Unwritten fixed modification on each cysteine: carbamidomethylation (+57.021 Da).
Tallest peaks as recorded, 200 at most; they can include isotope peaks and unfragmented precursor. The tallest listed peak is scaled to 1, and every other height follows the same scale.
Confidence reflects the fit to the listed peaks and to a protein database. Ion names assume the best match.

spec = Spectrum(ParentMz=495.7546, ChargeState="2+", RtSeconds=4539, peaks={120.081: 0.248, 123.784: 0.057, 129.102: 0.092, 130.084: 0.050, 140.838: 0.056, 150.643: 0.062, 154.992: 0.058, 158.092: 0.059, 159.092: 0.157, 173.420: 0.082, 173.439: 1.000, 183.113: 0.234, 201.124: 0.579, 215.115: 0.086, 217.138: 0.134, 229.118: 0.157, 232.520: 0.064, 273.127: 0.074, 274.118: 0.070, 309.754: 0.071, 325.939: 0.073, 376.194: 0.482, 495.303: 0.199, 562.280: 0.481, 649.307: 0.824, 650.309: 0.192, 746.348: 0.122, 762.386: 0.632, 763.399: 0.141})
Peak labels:
- y4, 376.194
- y5 +W, 562.280
- y6 +S, 649.307
- y7 +L, 762.386
- b2 +EV, 229.118
- y1-NH3, 158.092
- y2-NH3, 215.115
- y5-NH3 2+, 273.127
- a2, 201.124
- SW internal, 274.118
- imm W, 159.092
- y6 iso1, 650.309
Assignment: EVLSWGSGR
Estimated probability: 0.99
Close rivals: -
Formula: C43H67N13O14; Monoisotopic mass: 989.4930 Da; Mass error: +1.6 ppm; Matched intensity: 58%; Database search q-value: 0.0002; From protein: Ataxin-2 (Atxn2, O70305); Neutral mass: 989.495 Da

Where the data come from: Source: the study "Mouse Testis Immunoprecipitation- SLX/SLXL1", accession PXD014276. Sample origin: Mus musculus. The sample: material: testis lysate; treatment: SLX/SLXL1 antibody immunoprecipitation. Proteins were cut into peptides with trypsin. These are HCD spectra.